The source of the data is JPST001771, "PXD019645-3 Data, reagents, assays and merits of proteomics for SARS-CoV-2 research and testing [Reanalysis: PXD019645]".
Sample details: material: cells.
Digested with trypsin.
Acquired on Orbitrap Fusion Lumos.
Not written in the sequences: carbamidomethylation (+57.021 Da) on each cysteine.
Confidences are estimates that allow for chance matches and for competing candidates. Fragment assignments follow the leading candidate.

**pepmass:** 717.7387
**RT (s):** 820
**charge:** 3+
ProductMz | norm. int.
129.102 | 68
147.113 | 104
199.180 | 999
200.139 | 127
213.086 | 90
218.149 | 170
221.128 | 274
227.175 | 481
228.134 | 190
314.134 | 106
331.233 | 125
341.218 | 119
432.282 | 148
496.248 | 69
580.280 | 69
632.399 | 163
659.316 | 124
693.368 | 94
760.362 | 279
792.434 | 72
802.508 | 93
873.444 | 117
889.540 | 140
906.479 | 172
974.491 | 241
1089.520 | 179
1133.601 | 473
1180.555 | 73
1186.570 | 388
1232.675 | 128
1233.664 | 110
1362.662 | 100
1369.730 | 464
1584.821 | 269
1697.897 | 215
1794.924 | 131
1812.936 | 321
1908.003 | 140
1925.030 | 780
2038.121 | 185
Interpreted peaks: {"y1-H2O": 129.102, "y1": 147.113, "a2": 199.180, "y2-H2O": 200.139, "y2": 218.149, "b2": 227.175, "internal LN": 228.134, "y3": 331.233, "internal LLN": 341.218, "y4": 432.282, "y6": 632.399, "y8": 802.508, "y9": 889.540, "y17++": 906.479, "y11": 1133.601, "y12": 1232.675, "y13": 1369.730, "y15": 1584.821, "y16": 1697.897, "y17-NH3": 1794.924, "y18-NH3": 1908.003, "y18": 1925.030, "y19": 2038.121}
Plausible peptides: {"LLLNLSQHVDESGLSLTLAK": "99%"}
Molecular formula: C95H163N25O31
Calculated monoisotopic mass: 2150.1947 Da
Precursor error: -0.2 ppm
Intensity explained: 69%
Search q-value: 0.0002